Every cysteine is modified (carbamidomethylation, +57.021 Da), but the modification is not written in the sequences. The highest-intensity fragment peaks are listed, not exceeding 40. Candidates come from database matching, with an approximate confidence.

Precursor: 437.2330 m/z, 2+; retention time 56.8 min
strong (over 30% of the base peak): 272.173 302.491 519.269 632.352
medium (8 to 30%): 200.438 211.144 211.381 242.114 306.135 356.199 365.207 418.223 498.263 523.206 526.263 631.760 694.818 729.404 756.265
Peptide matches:
1. SGPLTGWR 99%
Modifications: none
Monoisotopic mass: 872.4505 Da
Share of listed intensity explained: 61%
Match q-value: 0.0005
Organism: Homo sapiens
Order not fixed by the main ion series: S1-G2, G6-R8
Peak annotations: 211.14 is int PL, 242.11 is b3, 356.20 is y6-H2O 2+, 365.21 is y6 2+, 418.22 is y3, 519.27 is y4, 632.35 is y5, 729.40 is y6

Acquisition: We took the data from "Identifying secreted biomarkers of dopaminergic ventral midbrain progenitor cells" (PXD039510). Taxonomy: Homo sapiens. Secreted proteins from human embryonic stem cell-derived caudal (dopaminergic) and rostral ventral midbrain progenitor cultures were compared by shotgun proteomics to find supernatant biomarkers for quality control of cell therapy products for Parkinson's disease. The two variants differ only by FGF8b addition at day 9 for the caudal condition; global supernatant and extracellular-vesicle enriched fractions were analysed. Sample conditions: method: label-free LC-MS/MS, Q Exactive HF-X. The digesting enzyme was trypsin. MS2 fragmentation method: HCD.